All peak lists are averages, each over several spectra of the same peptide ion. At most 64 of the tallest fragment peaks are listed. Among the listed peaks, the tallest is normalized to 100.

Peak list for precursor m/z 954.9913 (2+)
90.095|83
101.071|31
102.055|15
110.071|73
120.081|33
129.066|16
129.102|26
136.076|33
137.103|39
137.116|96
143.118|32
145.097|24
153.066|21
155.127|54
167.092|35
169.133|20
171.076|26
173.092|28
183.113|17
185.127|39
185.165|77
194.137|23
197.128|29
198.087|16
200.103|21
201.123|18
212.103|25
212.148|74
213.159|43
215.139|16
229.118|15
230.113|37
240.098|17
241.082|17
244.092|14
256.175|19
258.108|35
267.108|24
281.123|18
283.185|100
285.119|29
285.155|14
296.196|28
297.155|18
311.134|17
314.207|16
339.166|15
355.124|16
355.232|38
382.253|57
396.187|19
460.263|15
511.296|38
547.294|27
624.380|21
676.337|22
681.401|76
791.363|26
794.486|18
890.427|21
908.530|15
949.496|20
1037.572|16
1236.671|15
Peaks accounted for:
mz,ion
101.071,Q immonium
102.055,E immonium
137.116,y1-H2O+
143.118,a2+
155.127,y1+
194.137,y2-H2O+
212.148,y2+
283.185,y3+
285.155,int NIG
297.155,b4-H2O+
382.253,y4+
511.296,y5+
624.380,y6+
681.401,y7+
794.486,y8+
908.530,y9+
1037.572,y10+
1236.671,y12+
Best match: IGGSTQEAQENIGLEVAGK[Label:13C(6)15N(2)] (0.99)
PTMs: a heavy SILAC label on K19; Chemical formula: C73[13C]6H133N21[15N]2O31; Cleavages seen: 11 of 18; Organism: Escherichia coli; Order taken from the database: I1-E7, A8-Q9

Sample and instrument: The biological source of the sample is Escherichia coli. Which fragmentation method? HCD.